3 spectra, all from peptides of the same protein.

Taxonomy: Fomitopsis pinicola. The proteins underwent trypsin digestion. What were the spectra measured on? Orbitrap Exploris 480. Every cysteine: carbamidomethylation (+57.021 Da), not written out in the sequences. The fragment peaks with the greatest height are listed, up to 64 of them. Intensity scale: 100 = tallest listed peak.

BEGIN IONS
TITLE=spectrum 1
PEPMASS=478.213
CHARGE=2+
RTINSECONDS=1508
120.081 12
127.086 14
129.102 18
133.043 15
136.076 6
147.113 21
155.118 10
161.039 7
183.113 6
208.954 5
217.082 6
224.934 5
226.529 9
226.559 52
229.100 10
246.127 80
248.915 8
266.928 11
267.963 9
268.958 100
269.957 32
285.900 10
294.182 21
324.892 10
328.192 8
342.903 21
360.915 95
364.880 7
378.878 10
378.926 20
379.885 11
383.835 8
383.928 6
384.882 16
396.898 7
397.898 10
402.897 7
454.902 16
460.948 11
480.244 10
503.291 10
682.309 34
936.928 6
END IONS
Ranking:
1) CISDGEFK | high
Peak identities: 147.113 [y1], 294.182 [y2], 480.244 [y4], 682.309 [y6], 129.102 [y1-H2O], 133.043 [a1], 246.127 [a2], 120.081 [imm. F]

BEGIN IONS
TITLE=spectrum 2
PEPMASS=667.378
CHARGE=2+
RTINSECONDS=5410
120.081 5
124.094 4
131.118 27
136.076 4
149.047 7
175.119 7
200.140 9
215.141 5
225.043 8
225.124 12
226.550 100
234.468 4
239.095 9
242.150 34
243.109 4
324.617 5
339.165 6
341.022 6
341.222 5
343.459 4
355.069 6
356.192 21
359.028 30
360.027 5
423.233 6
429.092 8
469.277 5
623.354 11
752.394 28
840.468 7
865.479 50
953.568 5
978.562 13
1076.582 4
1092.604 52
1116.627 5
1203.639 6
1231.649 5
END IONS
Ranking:
1) LQNIIESIFTR | high
Peak identities: 175.119 [y1], 423.233 [y3], 623.354 [y5], 752.394 [y6], 865.479 [y7], 978.562 [y8], 1092.604 [y9], 242.150 [b2], 356.192 [b3], 469.277 [b4], 1203.639 [y10-NH3], 225.124 [b2-NH3], 339.165 [b3-NH3], 243.109 [int QN], 120.081 [imm. F]

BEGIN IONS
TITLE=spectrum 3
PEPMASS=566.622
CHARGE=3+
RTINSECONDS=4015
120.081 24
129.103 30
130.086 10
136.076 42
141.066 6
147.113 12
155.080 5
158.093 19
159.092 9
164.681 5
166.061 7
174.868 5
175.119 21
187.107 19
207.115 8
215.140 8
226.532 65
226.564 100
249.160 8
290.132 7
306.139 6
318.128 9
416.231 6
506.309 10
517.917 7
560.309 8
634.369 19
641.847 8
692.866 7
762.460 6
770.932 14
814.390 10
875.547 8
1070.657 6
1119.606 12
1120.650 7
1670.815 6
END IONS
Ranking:
1) NAETYDELKQALFR | high
Peak identities: 175.119 [y1], 506.309 [y4], 634.369 [y5], 762.460 [y6], 875.547 [y7], 1119.606 [y9], 560.309 [y9^2+], 641.847 [y10^2+], 158.093 [a2], 120.081 [imm. F], 136.076 [imm. Y]

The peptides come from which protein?
26S proteasome regulatory subunit RPN2 (FOMPIDRAFT_87589, S8EID3, Fomitopsis schrenkii).

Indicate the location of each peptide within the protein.
LQNIIESIFTR (135-145), CISDGEFK (146-153), NAETYDELKQALFR (466-479).

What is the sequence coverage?
In residues: 33 of 1001, or 3%.